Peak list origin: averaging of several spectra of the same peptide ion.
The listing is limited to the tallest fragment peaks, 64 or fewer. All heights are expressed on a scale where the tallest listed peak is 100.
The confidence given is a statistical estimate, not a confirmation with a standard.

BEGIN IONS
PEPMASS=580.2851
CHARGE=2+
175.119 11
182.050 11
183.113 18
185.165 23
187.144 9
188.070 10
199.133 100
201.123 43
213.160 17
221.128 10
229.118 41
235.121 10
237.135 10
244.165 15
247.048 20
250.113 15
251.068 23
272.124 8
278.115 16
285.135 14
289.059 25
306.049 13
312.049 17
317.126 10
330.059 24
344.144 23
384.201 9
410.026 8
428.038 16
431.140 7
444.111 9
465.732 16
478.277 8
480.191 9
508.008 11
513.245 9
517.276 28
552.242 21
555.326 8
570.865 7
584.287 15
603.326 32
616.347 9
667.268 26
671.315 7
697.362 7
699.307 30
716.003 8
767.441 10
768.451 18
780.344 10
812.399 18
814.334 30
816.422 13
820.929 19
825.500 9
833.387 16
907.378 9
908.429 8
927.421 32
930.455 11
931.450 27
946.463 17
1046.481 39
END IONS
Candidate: IDDAEVHFLT
Assignment confidence: very strong
Elemental formula: C52H78N12O18; Calculated monoisotopic mass: 1158.5557 Da; Explained intensity: 26%; Cleavages seen: 7 of 9; Source protein: Universal stress protein F (uspF, P37903); Position in protein: 30-39
Peak assignments: 517.276 y(4), 616.347 y(5) +V, 816.422 y(7) +AE, 931.450 y(8) +D, 1046.481 y(9) +D, 229.118 b(2) +ID, 344.144 b(3) +D, 780.344 b(7), 927.421 b(8) +F, 201.123 a(2), 384.201 internal VHF, 431.140 internal DDAE, 513.245 internal EVHF

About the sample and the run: Material from Escherichia coli was analysed. The fragmentation method was HCD.